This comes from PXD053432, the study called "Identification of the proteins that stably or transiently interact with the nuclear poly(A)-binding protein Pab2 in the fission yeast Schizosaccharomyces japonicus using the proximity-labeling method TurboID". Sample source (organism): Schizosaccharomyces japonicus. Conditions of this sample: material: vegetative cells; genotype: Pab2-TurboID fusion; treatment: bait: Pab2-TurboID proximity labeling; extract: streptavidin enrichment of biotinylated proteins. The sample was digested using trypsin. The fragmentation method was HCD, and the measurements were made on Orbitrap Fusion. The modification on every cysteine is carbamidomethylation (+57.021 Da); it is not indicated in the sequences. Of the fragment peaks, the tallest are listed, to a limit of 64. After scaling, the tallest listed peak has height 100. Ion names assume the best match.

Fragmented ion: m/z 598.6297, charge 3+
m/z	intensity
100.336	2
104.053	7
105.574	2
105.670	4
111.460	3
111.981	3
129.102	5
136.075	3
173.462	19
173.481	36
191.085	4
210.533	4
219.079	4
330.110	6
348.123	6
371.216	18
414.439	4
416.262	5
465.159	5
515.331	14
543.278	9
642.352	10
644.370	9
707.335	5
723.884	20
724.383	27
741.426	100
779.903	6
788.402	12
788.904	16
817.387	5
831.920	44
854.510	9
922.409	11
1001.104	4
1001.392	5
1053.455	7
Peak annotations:
  104.053 immonium M
  136.075 immonium Y
  191.085 a2
  219.079 b2
  330.110 b3-H2O
  348.123 b3
  371.216 y6++
  416.262 y3
  465.159 int YGED
  515.331 y4
  642.352 y11++
  644.370 y5
  723.884 y12++
  724.383 y12++ isotope
  741.426 y6
  788.402 y13++
  788.904 y13++ isotope
  831.920 y14++
  854.510 y7
  1053.455 b9
Candidates, best first:
  MSEYGEDKIPEVLQR (0.99)
Modifications: none | Explained intensity: 72% | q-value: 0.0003 | Protein: rRNA processing protein Rrp15 (rrp15, B6K6J7) | Protein positions: 137-151 | Protein's organism: Schizosaccharomyces japonicus | Observed mass: 1792.867 Da